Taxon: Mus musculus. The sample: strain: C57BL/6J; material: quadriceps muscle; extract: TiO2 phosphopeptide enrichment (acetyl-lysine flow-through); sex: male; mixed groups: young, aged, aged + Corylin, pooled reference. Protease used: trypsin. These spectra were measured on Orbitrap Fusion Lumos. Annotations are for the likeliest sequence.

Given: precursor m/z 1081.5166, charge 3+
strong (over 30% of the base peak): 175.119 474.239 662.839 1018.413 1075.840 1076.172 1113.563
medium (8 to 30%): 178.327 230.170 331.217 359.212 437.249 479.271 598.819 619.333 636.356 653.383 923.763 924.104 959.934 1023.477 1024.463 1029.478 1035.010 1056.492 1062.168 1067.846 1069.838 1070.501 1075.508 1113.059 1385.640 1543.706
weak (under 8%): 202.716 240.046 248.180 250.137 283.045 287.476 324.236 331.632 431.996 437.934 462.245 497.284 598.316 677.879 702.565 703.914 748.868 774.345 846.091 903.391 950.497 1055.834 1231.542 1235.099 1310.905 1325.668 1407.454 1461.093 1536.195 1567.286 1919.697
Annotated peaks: 175.119: y1 +R; 331.217: y2 +R; 653.383: y5 +PPQ; 598.316: y10^2+; 662.839: y11^2+ +E; 748.868: y13^2+ +GD; 1113.059: y17^2+; 1235.099: y19^2+ +ED; 923.763: y22^3+ +GNE; 359.212: b1 +(+229.16)-E; 474.239: b2 +D; 774.345: b5 +GNE; 903.391: b6 +E; 1018.413: b7 +D; 959.934: b13^2+; 1024.463: b14^2+ +E; 1231.542: b18^2+; 636.356: y5-17; 1075.508: parent-18^3+; 1075.840: parent-17^3+; 479.271: int(PPQR); 230.170: intact tag; 598.819: y10^2+ 13C; 924.104: y22^3+ 13C; 1076.172: parent-17^3+ 13C
Proposed peptide: (+229.16)-EDGNEEDK(+229.16)ENQGDETQGQQPPQRR
Probability correct: 99%
Mods: a TMT 6/10/11-plex tag on the N-terminus and a TMT 6/10/11-plex tag on K8
Precursor mass error: +1.3 ppm
Intensity explained: 59%
Backbone bonds with an ion: 12 of 23
Protein's organism: Mus musculus
Order taken from the database: G3-E5, K8-Q11, G12-D13, T15-Q18, P20-Q22